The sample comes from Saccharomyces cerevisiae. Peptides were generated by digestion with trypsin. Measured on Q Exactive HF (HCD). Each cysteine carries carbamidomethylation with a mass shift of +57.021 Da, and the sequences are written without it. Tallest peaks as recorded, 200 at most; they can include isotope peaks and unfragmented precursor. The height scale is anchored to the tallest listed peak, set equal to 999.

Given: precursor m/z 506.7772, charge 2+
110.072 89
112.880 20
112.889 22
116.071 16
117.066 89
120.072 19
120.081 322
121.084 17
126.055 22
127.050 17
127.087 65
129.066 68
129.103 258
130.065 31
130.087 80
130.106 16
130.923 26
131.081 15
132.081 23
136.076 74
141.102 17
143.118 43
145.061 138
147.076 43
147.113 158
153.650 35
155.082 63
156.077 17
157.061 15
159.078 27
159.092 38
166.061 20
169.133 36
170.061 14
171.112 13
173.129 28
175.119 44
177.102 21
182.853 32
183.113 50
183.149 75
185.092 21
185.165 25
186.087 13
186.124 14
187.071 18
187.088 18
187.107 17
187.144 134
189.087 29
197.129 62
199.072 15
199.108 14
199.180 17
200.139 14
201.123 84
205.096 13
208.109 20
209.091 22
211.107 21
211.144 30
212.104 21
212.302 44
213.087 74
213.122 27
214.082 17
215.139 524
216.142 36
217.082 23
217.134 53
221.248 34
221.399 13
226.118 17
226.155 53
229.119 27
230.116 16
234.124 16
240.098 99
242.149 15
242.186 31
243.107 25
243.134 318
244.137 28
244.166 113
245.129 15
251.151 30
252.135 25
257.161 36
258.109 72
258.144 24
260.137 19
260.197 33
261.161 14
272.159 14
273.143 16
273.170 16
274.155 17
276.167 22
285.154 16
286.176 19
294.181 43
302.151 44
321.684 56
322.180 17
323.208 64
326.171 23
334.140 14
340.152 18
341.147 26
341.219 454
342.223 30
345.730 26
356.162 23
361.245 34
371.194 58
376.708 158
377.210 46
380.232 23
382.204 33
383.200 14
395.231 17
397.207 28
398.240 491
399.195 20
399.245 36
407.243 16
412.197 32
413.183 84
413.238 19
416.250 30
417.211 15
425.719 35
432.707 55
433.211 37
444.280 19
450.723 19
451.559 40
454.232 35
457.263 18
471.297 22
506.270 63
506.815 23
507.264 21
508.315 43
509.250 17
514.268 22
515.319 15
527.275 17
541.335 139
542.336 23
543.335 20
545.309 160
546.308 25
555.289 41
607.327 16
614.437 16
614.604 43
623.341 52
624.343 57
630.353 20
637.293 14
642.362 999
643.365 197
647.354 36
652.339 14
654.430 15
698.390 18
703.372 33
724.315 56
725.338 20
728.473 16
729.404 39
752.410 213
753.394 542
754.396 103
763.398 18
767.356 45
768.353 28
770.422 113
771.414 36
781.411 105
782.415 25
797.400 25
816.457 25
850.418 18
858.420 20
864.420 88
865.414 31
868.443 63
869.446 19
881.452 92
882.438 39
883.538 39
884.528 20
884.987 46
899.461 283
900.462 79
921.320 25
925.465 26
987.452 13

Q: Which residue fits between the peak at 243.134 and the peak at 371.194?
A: The separation is 128.060, consistent with glutamine (Q) at residue mass 128.059.

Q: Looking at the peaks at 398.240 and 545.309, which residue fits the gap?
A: The gap comes to 147.069. The residue that fits is phenylalanine (F), residue mass 147.068.

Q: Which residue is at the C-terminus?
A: Lysine, i.e. K.

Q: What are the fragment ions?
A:
* 642.362 = y6
* 753.394 = y7-NH3
* 215.139 = a2
* 398.240 = y4
* 341.219 = y3
* 120.081 = imm(F)
* 243.134 = b2
* 899.461 = y8
* 129.103 = y1-H2O
* 643.365 = y6 iso1
* 545.309 = y5
* 147.113 = y1
* 244.166 = y2
* 770.422 = y7
* 754.396 = y7-NH3 iso1
* 240.098 = int EQ-H2O
* 881.452 = y8-H2O
* 130.087 = y1-NH3
* 900.462 = y8 iso1
* 258.109 = int EQ
* 127.087 = int GP-CO
* 323.208 = y3-H2O
* 155.082 = int GP
* 371.194 = b3
* 321.684 = y6++
* 217.134 = int PF-CO
* 226.155 = y2-H2O
* 302.151 = int PFG
* 882.438 = y8-NH3
* 216.142 = a2 iso1
* 399.245 = y4 iso1
* 342.223 = y3 iso1
* 244.137 = b2 iso1
* 546.308 = y5 iso1
* 252.135 = int GPP
* 380.232 = y4-H2O
* 177.102 = int FG-CO
* 226.118 = int QP
* 121.084 = imm(F) iso1
* 130.106 = y1-H2O iso1
* 230.116 = int EQ-CO
* 245.129 = int PF
* 205.096 = int FG

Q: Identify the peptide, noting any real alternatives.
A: IEQPFGPPK
ID confidence: 0.99

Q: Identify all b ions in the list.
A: b2 and b3.

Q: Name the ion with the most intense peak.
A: The peak at m/z 642.362 comes from y6, that is, the last 6 residues (PFGPPK), charge 1+.

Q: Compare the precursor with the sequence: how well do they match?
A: Computed m/z 506.7767, giving +0.9 ppm error.

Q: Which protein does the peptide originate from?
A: Heat shock protein 60, mitochondrial (HSP60, P19882), residues 61 to 69.